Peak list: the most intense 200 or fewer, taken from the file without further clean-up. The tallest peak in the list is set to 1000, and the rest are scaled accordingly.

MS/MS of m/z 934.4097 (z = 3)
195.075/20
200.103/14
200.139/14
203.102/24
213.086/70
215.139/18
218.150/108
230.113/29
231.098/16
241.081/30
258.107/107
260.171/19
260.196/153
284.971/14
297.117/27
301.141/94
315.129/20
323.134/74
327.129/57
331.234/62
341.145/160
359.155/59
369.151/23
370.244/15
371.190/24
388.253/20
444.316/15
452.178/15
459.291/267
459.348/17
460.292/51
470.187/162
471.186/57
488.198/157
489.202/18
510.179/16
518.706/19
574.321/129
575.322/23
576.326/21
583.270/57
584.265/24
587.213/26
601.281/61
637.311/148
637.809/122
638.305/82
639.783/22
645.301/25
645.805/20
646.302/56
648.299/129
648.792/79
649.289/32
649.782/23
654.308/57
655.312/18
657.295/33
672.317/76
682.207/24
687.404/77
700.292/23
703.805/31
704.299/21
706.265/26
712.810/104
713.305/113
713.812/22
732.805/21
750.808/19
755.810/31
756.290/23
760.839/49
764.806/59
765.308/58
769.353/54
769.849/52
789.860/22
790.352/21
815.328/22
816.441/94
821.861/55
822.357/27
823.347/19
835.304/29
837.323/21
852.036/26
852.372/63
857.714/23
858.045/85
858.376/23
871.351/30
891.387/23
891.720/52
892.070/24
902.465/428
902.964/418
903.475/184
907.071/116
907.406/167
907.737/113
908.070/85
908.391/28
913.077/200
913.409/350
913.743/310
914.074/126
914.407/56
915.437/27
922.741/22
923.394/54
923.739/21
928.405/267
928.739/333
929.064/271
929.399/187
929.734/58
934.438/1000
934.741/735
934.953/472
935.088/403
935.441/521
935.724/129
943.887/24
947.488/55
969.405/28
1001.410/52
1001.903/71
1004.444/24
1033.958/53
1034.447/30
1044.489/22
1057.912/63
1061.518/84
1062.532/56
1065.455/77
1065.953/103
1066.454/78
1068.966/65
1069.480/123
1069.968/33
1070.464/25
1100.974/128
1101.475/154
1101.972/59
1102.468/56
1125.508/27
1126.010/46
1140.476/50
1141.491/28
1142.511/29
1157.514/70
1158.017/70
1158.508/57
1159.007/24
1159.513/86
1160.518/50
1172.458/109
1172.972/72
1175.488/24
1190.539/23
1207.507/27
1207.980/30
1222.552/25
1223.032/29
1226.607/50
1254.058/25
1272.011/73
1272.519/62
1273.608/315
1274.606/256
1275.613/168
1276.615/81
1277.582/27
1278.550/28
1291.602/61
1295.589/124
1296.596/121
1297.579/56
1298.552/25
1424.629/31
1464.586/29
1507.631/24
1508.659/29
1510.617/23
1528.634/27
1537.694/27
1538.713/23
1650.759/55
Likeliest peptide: ETQELAKDEDM(ox)AEPDNMEIDAQIK + a sodium ion in place of a proton (+21.982 Da) (site open)
Certainty: 90%
Precursor neutral mass: 2800.207 Da
Matched peaks: {"913.41": "prec-CH4SO+++ iso1", "928.74": "prec-H2O+++ iso1", "1273.61": "y11", "913.74": "prec-CH4SO+++ iso2", "459.29": "y4", "928.41": "prec-H2O+++", "1274.61": "y11 iso1", "913.08": "prec-CH4SO+++", "1275.61": "y11 iso2", "470.19": "b4-H2O", "341.15": "b3-H2O", "488.20": "b4", "1101.48": "y19++ iso1", "260.20": "y2", "637.31": "y11++", "574.32": "y5", "1100.97": "y19++", "914.07": "prec-CH4SO+++ iso3", "637.81": "y11++ iso1", "258.11": "internal QE", "712.81": "y12++", "1065.95": "y18++ iso1", "816.44": "y7", "1159.51": "b10", "1061.52": "y9", "638.31": "y11++ iso2", "1276.62": "y11 iso3", "1066.45": "y18++ iso2", "1065.46": "y18++", "687.40": "y6", "672.32": "b6", "1001.90": "y17++ iso1", "1158.02": "y20++ iso1", "213.09": "b2-H2O", "1157.51": "y20++", "1068.97": "y19-CH4SO++", "1057.91": "b18++", "601.28": "b5", "359.16": "b3", "764.81": "b13++", "1101.97": "y19++ iso2", "765.31": "b13++ iso1", "327.13": "internal PDN", "654.31": "b6-H2O", "583.27": "b5-H2O", "471.19": "b4-H2O iso1", "1158.51": "y20++ iso2", "1102.47": "y19++ iso3", "821.86": "y14++", "947.49": "y8", "1001.41": "y17++", "460.29": "y4 iso1", "1160.52": "b10 iso1", "1126.01": "y20-CH4SO++ iso1", "703.81": "y12-H2O++", "755.81": "b13-H2O++", "1424.63": "y12", "230.11": "internal TQ", "969.41": "y17-CH4SO++", "915.44": "b8", "1125.51": "y20-CH4SO++", "1207.51": "b21++", "822.36": "y14++ iso1", "1528.63": "b13", "587.21": "internal PDNME", "371.19": "internal QEL", "1159.01": "y20++ iso3", "584.27": "b5-NH3", "943.89": "y16++", "203.10": "a2", "857.71": "y22+++", "575.32": "y5 iso1", "756.29": "b13-NH3++", "1510.62": "b13-H2O", "700.29": "internal PDNMEI", "1044.49": "b9", "789.86": "y14-CH4SO++", "388.25": "y3", "315.13": "internal DAQ", "489.20": "internal MEID", "655.31": "b6-H2O iso1", "231.10": "b2", "370.24": "y3-H2O", "200.14": "internal AK", "200.10": "internal AQ"}

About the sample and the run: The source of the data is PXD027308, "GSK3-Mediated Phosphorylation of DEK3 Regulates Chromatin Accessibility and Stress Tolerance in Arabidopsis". Taxon: Arabidopsis thaliana. Digested with trypsin. Instrument: Q Exactive (fragmentation by HCD).